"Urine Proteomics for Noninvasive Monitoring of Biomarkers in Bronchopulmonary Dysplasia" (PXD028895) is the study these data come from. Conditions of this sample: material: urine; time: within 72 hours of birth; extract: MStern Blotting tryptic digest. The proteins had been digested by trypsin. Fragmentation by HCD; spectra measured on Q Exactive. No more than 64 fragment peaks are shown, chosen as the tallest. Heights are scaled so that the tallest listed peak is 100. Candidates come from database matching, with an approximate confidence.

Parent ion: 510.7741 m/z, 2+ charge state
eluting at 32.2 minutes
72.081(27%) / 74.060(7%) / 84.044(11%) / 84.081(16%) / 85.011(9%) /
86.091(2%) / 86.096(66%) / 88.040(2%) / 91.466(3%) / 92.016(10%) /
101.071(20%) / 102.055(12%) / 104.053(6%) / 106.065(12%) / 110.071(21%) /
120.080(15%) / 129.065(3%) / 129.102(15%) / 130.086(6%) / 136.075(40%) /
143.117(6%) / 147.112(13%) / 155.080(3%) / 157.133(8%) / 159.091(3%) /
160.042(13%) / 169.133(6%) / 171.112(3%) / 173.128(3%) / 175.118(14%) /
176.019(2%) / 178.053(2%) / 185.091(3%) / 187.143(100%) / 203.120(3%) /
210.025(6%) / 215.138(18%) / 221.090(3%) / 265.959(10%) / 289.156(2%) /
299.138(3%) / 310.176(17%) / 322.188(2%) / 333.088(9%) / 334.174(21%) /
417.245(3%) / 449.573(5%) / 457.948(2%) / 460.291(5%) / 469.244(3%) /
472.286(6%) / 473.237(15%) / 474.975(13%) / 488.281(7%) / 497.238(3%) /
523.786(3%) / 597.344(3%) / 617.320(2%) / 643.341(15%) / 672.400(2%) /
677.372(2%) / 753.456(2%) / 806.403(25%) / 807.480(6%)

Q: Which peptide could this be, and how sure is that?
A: TLYGIYYK
Match confidence: 0.99

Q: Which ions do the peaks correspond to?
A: a1 74.060, imm K-NH3 84.081, imm L/I 86.096, y1-H2O 129.102, y1-NH3 130.086, imm Y 136.075, internal-GI-CO 143.117, y1 147.112, internal-GI 171.112, a2 187.143, b2 215.138, internal-YG 221.090, y2 310.176, internal-LYG 334.174, y3 473.237, internal-YGIY 497.238, y5 643.341, y6 806.403

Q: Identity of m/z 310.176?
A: Identity of m/z 310.176: y2 - the last 2 residues (YK), charge 1+.

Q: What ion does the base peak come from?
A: m/z 187.143 is labelled a2, which refers to the first 2 residues (TL), charge 1+, minus CO.